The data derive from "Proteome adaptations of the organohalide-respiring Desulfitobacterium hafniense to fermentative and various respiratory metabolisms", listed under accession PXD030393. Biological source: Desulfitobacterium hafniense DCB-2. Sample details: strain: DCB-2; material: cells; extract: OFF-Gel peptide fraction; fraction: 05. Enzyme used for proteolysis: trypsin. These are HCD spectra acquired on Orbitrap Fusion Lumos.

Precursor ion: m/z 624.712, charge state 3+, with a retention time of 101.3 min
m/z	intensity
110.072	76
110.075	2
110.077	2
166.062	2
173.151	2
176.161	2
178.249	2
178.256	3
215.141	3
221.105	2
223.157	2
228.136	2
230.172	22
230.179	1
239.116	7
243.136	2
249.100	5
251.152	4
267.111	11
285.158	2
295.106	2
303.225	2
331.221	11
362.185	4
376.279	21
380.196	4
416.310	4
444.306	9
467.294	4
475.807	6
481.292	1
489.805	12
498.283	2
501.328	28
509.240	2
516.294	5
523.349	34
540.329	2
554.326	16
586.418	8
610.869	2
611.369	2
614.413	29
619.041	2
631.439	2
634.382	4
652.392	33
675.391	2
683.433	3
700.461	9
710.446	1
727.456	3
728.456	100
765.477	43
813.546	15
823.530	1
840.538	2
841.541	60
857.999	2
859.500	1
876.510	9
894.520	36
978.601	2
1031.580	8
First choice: (tmt)-TIGLNLHELEFK(tmt)
Confidence in the match: 99%
PTMs: a TMT 6/10/11-plex tag on the N-terminus and a TMT 6/10/11-plex tag on K12; Formula: C81[13C]8H144N18[15N]2O23; Calculated mass: 1871.0922 Da; Taxon: Desulfitobacterium hafniense; Observed mass: 1871.114 Da
Fragment matches:
| m/z | ion |
|---|---|
| 110.072 | imm H |
| 215.141 | internal EL-CO |
| 223.157 | internal LH-CO |
| 228.136 | internal LN |
| 230.172 | tag ion |
| 239.116 | internal HE-CO |
| 243.136 | internal EL |
| 249.100 | internal HE-H2O |
| 251.152 | internal LH |
| 267.111 | internal HE |
| 285.158 | internal GLN |
| 303.225 | a1 |
| 331.221 | b1 |
| 362.185 | internal LHE-H2O |
| 376.279 | y1 |
| 380.196 | internal LHE |
| 416.310 | a2 |
| 444.306 | b2 |
| 481.292 | b7-NH3++ |
| 489.805 | b7++ |
| 501.328 | b3 |
| 509.240 | internal HELE |
| 516.294 | y6++ |
| 523.349 | y2 |
| 554.326 | b8++ |
| 586.418 | a4 |
| 610.869 | b9++ |
| 611.369 | b9++ M+1 |
| 614.413 | b4 |
| 619.041 | p-NH3+++ |
| 634.382 | y3-H2O |
| 652.392 | y3 |
| 675.391 | b10++ |
| 700.461 | a5 |
| 710.446 | b5-H2O |
| 728.456 | b5 |
| 765.477 | y4 |
| 813.546 | a6 |
| 823.530 | b6-H2O |
| 841.541 | b6 |
| 876.510 | y5-H2O |
| 894.520 | y5 |
| 978.601 | b7 |
| 1031.580 | y6 |